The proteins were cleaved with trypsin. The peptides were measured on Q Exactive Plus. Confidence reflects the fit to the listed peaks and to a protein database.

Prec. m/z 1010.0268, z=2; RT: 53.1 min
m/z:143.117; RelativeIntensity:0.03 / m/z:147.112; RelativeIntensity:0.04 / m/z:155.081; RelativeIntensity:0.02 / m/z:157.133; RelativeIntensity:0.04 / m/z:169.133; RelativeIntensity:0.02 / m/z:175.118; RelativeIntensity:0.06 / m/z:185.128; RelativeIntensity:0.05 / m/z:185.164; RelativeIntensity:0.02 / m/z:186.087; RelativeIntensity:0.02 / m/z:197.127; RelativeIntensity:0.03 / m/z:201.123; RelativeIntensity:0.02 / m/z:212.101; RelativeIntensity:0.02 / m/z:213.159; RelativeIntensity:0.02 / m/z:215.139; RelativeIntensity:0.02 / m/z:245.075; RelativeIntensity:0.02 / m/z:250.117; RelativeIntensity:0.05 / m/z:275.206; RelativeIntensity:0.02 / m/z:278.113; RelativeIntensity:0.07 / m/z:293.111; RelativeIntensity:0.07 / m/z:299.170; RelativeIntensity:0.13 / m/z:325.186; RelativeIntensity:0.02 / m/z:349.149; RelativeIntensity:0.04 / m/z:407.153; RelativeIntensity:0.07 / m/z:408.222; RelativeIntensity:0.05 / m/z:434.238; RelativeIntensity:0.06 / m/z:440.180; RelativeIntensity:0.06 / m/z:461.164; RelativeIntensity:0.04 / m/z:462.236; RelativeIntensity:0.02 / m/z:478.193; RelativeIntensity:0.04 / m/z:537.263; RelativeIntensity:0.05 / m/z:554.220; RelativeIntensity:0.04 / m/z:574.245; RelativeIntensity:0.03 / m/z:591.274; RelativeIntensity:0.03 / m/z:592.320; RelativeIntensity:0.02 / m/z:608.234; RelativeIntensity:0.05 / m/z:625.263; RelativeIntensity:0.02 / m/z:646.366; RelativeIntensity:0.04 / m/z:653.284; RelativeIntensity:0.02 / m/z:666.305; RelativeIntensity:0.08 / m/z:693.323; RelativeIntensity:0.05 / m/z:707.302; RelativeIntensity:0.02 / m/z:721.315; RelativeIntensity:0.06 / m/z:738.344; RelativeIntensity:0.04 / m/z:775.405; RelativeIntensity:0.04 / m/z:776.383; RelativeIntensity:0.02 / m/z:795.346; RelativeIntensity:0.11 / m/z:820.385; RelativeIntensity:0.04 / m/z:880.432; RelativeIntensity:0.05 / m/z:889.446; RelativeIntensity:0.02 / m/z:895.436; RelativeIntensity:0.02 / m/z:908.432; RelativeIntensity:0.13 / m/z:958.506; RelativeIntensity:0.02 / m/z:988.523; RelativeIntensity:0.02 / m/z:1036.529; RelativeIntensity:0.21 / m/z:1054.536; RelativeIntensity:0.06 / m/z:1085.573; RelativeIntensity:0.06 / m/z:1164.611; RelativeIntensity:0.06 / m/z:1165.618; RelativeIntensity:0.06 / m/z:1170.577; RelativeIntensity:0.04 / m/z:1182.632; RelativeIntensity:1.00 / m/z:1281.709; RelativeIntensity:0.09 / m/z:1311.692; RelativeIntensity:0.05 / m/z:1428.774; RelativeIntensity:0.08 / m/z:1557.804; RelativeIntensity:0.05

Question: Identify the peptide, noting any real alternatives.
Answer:
1) LANYEFVPPNVEEELKK, 99%

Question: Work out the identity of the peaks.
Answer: [(147.11, "y1"), (157.13, "a2"), (169.13, "int(VP-CO)"), (185.13, "b2"), (186.09, "int(AN)"), (197.13, "int(VP)"), (212.10, "int(PN)"), (250.12, "int(NY-CO)"), (275.21, "y2"), (278.11, "int(NY)"), (293.11, "int(YE)"), (299.17, "b3"), (349.15, "int(ANY)"), (407.15, "int(NYE)"), (408.22, "int(VPPN)"), (434.24, "a4"), (440.18, "int(YEF)"), (462.24, "b4"), (478.19, "int(ANYE)"), (537.26, "int(PPNVE)"), (554.22, "int(NYEF)"), (574.25, "b5-NH3"), (591.27, "b5"), (646.37, "y5"), (666.31, "int(PPNVEE)"), (721.32, "b6-NH3"), (738.34, "b6"), (775.41, "y6"), (820.39, "b7-NH3"), (988.52, "y8"), (1085.57, "y9"), (1164.61, "y10-H2O"), (1165.62, "y10-NH3"), (1182.63, "y10"), (1281.71, "y11"), (1428.77, "y12"), (1557.80, "y13")]

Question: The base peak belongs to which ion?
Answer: You are looking at y10 at m/z 1182.632, which corresponds to the last 10 residues (PPNVEEELKK), charge 1+.

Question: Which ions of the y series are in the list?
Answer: y1, y2, y5, y6, y8, y9, y10, y11, y12 and y13.

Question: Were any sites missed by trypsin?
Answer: 1, namely after K16.

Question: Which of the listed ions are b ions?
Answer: b2, b3, b4, b5 and b6.